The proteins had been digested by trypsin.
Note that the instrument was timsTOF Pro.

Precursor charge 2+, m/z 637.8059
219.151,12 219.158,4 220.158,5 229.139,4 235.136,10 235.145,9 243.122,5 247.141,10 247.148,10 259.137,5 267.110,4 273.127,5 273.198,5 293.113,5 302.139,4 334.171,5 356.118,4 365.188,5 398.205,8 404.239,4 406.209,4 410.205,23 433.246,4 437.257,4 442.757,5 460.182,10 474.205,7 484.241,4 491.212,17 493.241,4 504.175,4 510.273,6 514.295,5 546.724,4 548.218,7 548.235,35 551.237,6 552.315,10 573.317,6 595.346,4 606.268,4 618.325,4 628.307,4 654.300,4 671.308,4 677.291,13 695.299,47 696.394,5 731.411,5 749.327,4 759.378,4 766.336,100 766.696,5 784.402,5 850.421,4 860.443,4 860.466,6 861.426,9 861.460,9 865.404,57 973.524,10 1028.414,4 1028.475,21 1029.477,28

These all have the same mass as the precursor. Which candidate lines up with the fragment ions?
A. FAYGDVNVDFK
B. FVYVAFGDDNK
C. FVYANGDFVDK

Candidate B, FVYVAFGDDNK. Number of matched b and y ions: 0 for A, 9 for B and 4 for C.

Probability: 0.99
Interpreted peaks: [(766.34, "y7"), (865.40, "y8"), (695.30, "y6"), (548.24, "y5"), (410.21, "b3"), (1028.48, "y9"), (491.21, "y4"), (677.29, "y6-H2O"), (219.15, "a2"), (247.14, "b2"), (784.40, "b7"), (433.25, "int(VYVA)")]